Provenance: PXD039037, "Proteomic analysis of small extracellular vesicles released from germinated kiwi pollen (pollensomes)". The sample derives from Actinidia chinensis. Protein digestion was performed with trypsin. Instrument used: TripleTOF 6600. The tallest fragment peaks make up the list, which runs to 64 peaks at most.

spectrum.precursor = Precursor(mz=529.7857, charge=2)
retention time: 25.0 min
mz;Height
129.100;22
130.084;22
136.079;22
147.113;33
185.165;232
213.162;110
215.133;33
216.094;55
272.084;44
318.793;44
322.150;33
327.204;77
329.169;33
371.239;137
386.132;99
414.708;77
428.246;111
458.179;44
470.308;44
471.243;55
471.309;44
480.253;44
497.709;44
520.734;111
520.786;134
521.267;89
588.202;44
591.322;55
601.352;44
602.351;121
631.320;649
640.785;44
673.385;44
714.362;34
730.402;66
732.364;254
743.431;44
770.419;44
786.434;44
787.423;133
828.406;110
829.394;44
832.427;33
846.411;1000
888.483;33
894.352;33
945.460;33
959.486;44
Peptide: VLNTPEVMR
Est. probability: 98%
Runners-up: none found
Modified residues: none
Elemental formula: C45H79N13O14S
Calculated mass: 1057.5590 Da
Mass error: -2.0 ppm
Matched intensity: 65%
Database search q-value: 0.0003
Neutral mass: 1057.557 Da
Matched peaks:
y7 846.411
y5 631.320
y6 732.364
a2 185.165
p-H2O(2+) 520.786
b4 428.246
y7-H2O 828.406
b2 213.162
p-NH3(2+) 521.267
b3 327.204
y7-H2O(2+) 414.708
y8-H2O(2+) 471.243
y8(2+) 480.253
y7-NH3 829.394
y8 959.486
y6-H2O 714.362